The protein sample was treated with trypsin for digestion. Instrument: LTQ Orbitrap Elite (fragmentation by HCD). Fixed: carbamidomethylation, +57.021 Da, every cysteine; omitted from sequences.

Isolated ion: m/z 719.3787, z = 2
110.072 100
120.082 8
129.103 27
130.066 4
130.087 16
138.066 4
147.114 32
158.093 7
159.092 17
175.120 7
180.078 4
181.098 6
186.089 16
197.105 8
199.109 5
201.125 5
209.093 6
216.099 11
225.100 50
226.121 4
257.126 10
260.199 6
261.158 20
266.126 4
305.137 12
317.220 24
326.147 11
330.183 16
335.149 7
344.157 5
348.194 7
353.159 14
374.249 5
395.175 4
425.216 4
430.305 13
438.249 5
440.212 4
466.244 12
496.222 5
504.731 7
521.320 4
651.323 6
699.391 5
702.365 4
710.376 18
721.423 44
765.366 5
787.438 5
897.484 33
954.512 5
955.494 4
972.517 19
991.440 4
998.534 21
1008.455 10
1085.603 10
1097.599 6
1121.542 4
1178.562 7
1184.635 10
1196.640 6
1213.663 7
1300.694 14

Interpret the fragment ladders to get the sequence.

Precursor (2+) at m/z 719.3787: neutral mass 1436.743 Da.

For the y series, read from the C-terminus and start from water plus a proton (19.018):
y1 147.114: +128.096 = K
y2 260.199: +113.085 = L/I
y3 317.220: +57.021 = G
y4 430.305: +113.085 = L/I
y 787.438: +357.133 = a stretch that the mass alone does not identify
y 972.517: +185.079 = a gap that fits A + N, or G + Q (order open)
y 1085.603: +113.086 = L/I
y 1213.663: +128.060 = Q
y 1300.694: +87.031 = S
End of the y ladder to MH+: 137.06 = H

b fragments, read from the N-terminus, starting with one proton (1.007):
b2 225.100: +224.093 = a gap that fits H + S (order open)
b3 353.159: +128.059 = Q
b4 466.244: +113.085 = L/I
b6 651.323: +185.079 = a gap that fits A + N, or G + Q (order open)
b7 765.366: +114.043 = N
b9 1008.455: +243.089 = a gap that fits D + Q, or E + N, or G + W (order open)
b10 1121.542: +113.087 = L/I
b11 1178.562: +57.020 = G
Delta mass, final b ion to full peptide (MH+ minus water): 241.18 = a gap that fits K + L/I (order open)

These steps get as far as HSQL<gap 185.079>N<gap 243.089>LGLK, leaving the gaps open. L stands for leucine or isoleucine, which have the same mass.

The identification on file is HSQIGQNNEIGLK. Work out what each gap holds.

GQ weighs 185.080, for the gap of 185.079.
NE weighs 243.086, for the gap of 243.089.
Whole peptide: calculated 1436.737 Da, measured 1436.743.

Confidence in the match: secure
Marked peaks: 110.072 -> imm. H, 129.103 -> y1-H2O, 130.087 -> y1-NH3, 147.114 -> y1, 158.093 -> internal-GQ-CO, 186.089 -> internal-GQ, 197.105 -> a2, 216.099 -> internal-SQ, 225.100 -> b2, 260.199 -> y2, 317.220 -> y3, 335.149 -> b3-H2O, 353.159 -> b3, 430.305 -> y4, 438.249 -> a4, 440.212 -> b8 2+, 466.244 -> b4, 496.222 -> b9-NH3 2+, 504.731 -> b9 2+, 651.323 -> b6, 710.376 -> precursor-H2O 2+, 765.366 -> b7, 787.438 -> y7, 897.484 -> y8-H2O, 954.512 -> y9-H2O, 955.494 -> y9-NH3, 972.517 -> y9, 1008.455 -> b9, 1085.603 -> y10, 1121.542 -> b10, 1178.562 -> b11, 1196.640 -> y11-NH3, 1213.663 -> y11, 1300.694 -> y12